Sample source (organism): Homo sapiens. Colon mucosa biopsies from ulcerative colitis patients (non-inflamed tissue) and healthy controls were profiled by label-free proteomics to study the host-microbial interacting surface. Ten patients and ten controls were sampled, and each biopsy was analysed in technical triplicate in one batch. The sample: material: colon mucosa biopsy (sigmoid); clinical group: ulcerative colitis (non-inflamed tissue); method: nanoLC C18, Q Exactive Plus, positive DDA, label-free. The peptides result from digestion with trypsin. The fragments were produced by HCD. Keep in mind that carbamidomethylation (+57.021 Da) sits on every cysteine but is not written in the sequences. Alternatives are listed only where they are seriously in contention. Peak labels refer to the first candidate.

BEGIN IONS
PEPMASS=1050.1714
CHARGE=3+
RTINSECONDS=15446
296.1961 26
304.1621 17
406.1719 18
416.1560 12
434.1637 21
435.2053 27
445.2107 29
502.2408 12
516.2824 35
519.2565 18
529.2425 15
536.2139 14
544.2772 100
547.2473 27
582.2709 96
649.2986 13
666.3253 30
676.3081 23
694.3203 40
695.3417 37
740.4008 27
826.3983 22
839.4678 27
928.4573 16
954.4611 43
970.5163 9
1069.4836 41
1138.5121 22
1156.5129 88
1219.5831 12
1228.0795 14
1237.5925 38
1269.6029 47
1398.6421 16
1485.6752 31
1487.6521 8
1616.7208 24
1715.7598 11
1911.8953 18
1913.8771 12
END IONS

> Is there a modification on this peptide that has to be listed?
Yes, modified as follows: deamidation on N1.

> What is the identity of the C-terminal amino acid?
Arginine, i.e. R.

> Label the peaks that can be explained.
296.1961 = internal-VPV; 304.1621 = y2; 406.1719 = a5; 416.1560 = b5-H2O; 434.1637 = b5; 435.2053 = y3; 445.2107 = internal-PPSY; 519.2565 = a6; 529.2425 = b6-H2O; 544.2772 = internal-PPSYV; 547.2473 = b6; 582.2709 = y4; 666.3253 = a7; 676.3081 = b7-H2O; 694.3203 = b7; 695.3417 = y5; 826.3983 = y6; 954.4611 = y7; 1069.4836 = y8; 1138.5121 = b11; 1156.5129 = y9; 1219.5831 = b12-H2O; 1228.0795 = y21++; 1237.5925 = b12; 1269.6029 = y10; 1398.6421 = y11; 1485.6752 = y12; 1616.7208 = y13; 1715.7598 = y14; 1911.8953 = y16

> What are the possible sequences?
1. N[Deamidated]GGGFLFPPSYVPVVMSELSDQMIFMER - 99%